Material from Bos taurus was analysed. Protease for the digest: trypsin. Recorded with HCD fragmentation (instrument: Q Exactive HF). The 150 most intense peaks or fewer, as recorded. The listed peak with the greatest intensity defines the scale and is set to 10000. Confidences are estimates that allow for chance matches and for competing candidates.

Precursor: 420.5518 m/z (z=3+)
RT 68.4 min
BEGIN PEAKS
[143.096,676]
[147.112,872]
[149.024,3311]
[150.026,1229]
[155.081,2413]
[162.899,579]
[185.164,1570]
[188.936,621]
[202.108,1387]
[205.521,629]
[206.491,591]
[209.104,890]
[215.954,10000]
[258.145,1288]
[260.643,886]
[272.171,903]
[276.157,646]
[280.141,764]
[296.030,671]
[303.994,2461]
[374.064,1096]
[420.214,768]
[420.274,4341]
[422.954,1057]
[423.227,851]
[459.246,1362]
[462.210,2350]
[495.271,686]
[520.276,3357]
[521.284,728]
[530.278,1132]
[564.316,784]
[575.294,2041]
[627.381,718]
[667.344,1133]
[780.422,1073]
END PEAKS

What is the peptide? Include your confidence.
EAAAHLFPFEK
ID confidence: firm, 99%
Runners-up: nothing close

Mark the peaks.
147.11 (y1), 276.16 (y2), 423.23 (y3), 520.28 (y4), 260.64 (y4^2+), 667.34 (y5), 780.42 (y6), 459.25 (y7^2+), 530.28 (y9^2+), 258.15 (y2-18), 462.21 (b5-18), 575.29 (b6-18), 280.14 (internal AAH), 495.27 (internal HLFP), 521.28 (y4 M+1)

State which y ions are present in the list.
y1, y2, y3, y4, y5, y6, y7 and y9.

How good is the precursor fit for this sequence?
Calc. m/z 420.5522, error -0.8 ppm.

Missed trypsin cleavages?
No.

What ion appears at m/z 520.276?
m/z 520.276 = y4; the last 4 residues (PFEK), charge 1+.